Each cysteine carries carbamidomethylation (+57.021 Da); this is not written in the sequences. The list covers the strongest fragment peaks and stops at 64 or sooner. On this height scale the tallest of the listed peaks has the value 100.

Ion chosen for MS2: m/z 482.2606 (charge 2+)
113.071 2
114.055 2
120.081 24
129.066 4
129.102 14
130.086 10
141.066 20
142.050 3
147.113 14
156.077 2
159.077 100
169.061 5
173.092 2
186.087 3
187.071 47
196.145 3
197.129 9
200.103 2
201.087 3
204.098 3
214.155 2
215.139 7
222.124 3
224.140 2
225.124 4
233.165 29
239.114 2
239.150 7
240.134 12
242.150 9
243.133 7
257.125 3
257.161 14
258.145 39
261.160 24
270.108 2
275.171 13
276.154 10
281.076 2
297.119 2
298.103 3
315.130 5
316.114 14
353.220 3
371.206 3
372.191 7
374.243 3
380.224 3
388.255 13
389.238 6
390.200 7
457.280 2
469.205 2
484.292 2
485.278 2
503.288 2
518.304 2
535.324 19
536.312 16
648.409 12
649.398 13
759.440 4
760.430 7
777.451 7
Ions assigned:
* 147.113 = y1
* 275.171 = y2
* 388.255 = y3
* 535.324 = y4
* 648.409 = y5
* 777.451 = y6
* 187.071 = b2
* 316.114 = b3
* 129.102 = y1-H2O
* 130.086 = y1-NH3
* 257.161 = y2-H2O
* 258.145 = y2-NH3
* 760.430 = y6-NH3
* 169.061 = b2-H2O
* 298.103 = b3-H2O
* 159.077 = a2
* 173.092 = int(AQ(+0.98)-CO)
* 201.087 = int(AQ(+0.98))
* 214.155 = int(IQ-CO)
* 215.139 = int(Q(+0.98)I-CO)
* 233.165 = int(IF-CO)
* 242.150 = int(IQ)
* 243.133 = int(Q(+0.98)I)
* 261.160 = int(IF)
* 374.243 = int(IFI)
* 390.200 = int(Q(+0.98)IF)
* 503.288 = int(Q(+0.98)IFI)
* 120.081 = immonium F
Best hit: DAQ(+0.98)IFIQK (95%)
Mods: deamidation on Q3; Theoretical neutral mass: 962.5073 Da; Precursor mass error: -0.7 ppm; Intensity explained: 72%; Organism: Homo sapiens

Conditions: Sample origin: Homo sapiens. The enzyme used for digestion was trypsin. Fragmentation mode: HCD.